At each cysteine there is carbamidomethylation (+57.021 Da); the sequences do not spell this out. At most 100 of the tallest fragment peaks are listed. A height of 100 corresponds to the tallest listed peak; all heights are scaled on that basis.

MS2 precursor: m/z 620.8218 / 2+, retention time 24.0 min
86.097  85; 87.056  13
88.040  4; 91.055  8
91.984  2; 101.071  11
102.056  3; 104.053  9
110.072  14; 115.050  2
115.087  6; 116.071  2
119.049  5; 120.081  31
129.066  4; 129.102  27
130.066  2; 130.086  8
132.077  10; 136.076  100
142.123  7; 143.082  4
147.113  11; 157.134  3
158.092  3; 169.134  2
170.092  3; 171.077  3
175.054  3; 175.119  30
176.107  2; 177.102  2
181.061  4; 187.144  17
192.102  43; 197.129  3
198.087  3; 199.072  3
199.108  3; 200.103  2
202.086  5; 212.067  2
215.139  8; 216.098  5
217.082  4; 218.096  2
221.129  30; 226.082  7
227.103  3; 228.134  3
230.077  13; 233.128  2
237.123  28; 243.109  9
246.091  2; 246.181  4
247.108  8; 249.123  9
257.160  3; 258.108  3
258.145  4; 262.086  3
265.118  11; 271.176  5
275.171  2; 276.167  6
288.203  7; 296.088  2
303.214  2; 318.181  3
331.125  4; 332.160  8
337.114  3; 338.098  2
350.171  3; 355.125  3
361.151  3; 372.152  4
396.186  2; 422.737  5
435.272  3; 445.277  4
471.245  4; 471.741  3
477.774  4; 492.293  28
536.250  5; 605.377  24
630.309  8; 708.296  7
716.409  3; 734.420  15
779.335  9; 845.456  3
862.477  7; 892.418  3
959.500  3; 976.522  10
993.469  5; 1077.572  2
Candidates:
  YTNQELGFIR: almost certain, 99%
PTMs: none | Formula: C56H85N15O17 | Stretches of unproven order: none
Matched peaks: [(175.119, "y(1)"), (288.203, "y(2)"), (435.272, "y(3)"), (492.293, "y(4)"), (605.377, "y(5)"), (734.420, "y(6)"), (862.477, "y(7)"), (976.522, "y(8)"), (1077.572, "y(9)"), (265.118, "b(2)"), (158.092, "y(1)-NH3"), (271.176, "y(2)-NH3"), (716.409, "y(6)-H2O"), (845.456, "y(7)-NH3"), (422.737, "y(7)-H2O++"), (959.500, "y(8)-NH3"), (247.108, "b(2)-H2O"), (361.151, "b(3)-H2O"), (237.123, "a(2)"), (198.087, "internal TN-H2O"), (216.098, "internal TN"), (243.109, "internal NQ"), (258.108, "internal QE"), (318.181, "internal LGF"), (372.152, "internal NQE"), (86.097, "imm(L/I)"), (87.056, "imm(N)"), (101.071, "imm(Q)"), (102.056, "imm(E)"), (120.081, "imm(F)"), (136.076, "imm(Y)")]

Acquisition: Sample details: organism: Vibrio anguillarum. Protease used: trypsin. The fragmentation method was HCD, and the measurements were made on Q Exactive.